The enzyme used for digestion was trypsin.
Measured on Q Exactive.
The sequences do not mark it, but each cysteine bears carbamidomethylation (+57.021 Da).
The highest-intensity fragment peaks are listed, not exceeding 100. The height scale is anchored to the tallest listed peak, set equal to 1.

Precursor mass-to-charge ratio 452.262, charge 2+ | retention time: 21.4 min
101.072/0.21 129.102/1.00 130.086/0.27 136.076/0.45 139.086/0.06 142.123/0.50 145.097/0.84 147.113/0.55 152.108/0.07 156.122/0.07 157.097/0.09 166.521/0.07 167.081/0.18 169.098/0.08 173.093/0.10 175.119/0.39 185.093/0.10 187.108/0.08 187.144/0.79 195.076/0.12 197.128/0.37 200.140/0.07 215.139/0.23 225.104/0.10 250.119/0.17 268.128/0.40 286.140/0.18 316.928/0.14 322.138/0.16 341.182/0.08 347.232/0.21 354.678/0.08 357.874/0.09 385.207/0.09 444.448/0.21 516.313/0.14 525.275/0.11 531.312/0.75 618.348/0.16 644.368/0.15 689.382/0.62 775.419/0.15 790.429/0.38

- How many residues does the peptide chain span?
  Its length is 9 residues.

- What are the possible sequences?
  1. ITASPSTVK: secure

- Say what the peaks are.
  129.102 (y1-H2O+); 130.086 (y1-NH3+); 147.113 (y1+); 187.144 (a2+); 197.128 (b2-H2O+); 215.139 (b2+); 268.128 (int(PST-H2O)); 286.140 (int(PST)); 347.232 (y3+); 385.207 (int(PSTV)); 531.312 (y5+); 618.348 (y6+); 689.382 (y7+); 790.429 (y8+)

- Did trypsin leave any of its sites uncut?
  None present.

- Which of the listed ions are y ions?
  y1, y3, y5, y6, y7 and y8.

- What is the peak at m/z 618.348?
  Ion y6+ is the peak at m/z 618.348: the last 6 residues (SPSTVK), charge 1+.

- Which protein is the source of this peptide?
  AAA family ATPase (FUT82_08665, A0AAE6ITI1, Treponema phagedenis), residues 198 to 206; it is shared, with other genes numbering 1.